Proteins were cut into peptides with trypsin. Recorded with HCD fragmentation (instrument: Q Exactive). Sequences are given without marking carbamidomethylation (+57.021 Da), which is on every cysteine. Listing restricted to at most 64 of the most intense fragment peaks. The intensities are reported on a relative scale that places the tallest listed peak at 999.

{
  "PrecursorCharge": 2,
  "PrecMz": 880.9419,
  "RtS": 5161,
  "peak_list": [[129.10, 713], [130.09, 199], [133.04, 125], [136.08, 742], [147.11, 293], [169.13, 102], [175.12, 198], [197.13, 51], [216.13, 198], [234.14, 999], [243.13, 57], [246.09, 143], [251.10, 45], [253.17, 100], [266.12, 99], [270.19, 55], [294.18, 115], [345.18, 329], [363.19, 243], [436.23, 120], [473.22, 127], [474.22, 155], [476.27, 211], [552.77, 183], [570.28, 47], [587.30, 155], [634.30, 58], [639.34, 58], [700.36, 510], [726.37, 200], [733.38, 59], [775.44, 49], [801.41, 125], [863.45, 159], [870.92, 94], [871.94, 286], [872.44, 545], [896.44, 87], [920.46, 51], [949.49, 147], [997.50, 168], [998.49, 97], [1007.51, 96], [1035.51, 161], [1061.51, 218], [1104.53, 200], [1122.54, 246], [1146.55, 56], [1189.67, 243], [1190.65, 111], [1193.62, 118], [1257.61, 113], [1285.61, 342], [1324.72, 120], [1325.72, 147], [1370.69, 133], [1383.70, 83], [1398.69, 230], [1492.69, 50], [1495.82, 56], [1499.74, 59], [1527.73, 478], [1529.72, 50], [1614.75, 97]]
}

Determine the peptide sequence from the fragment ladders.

The precursor at m/z 880.9419, charge 2+, has a neutral mass of 1759.869 Da.

y series, read from the C-terminus, beginning at water plus a proton (19.018):
y1 147.11: +128.09 = K
y2 234.14: +87.03 = S
y3 363.19: +129.05 = E
y4 476.27: +113.08 = L/I
y6 726.37: +250.10 = a gap (could be S + Y, in either order)
y? 1061.51: +335.14 = a stretch of undetermined residues
From the last y ion to the whole peptide (MH+): 699.37 = a stretch of undetermined residues

b ladder, read from the N-terminal end, beginning with a proton (1.007):
b2 270.19: +269.18 = a gap (could be L/I + R, in either order)
b? 700.36: +430.17 = a stretch of undetermined residues
b? 801.41: +101.05 = T
b? 872.44: +71.03 = A
b? 1035.51: +163.07 = Y
b? 1122.54: +87.03 = S
b? 1285.61: +163.07 = Y
b? 1398.69: +113.08 = L/I
b? 1527.73: +129.04 = E
b? 1614.75: +87.02 = S
Beyond the last b ion, up to the whole peptide (MH+, less water): 128.12 = K

That gives <gap 269.18><gap 430.17>TAYSYLESK; these steps do not settle the rest. Leu and Ile weigh the same, so both are written L.

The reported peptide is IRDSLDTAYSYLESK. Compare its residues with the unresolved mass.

269.18 Da is IR, whose residues add up to 269.185.
430.17 Da is DSLD, whose residues add up to 430.170.
Its calculated mass is 1759.863 Da, and the precursor gives 1759.869.

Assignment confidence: high
Fragment ions: 234.14 [y2], 136.08 [immonium Y], 129.10 [y1-H2O], 872.44 [b8], 700.36 [b6], 1527.73 [b13], 1285.61 [b11], 345.18 [y3-H2O], 147.11 [y1], 871.94 [prec-H2O++], 1122.54 [b10], 363.19 [y3], 1398.69 [b12], 1061.51 [y9], 476.27 [y4], 1104.53 [b10-H2O], 726.37 [y6], 130.09 [y1-NH3], 216.13 [y2-H2O], 552.77 [b10-H2O++], 1035.51 [b9], 1370.69 [a12], 801.41 [b7], 1257.61 [a11], 253.17 [b2-NH3], 1614.75 [b14], 1499.74 [a13], 634.30 [b11-H2O++], 243.13 [int LE], 270.19 [b2], 251.10 [int YS]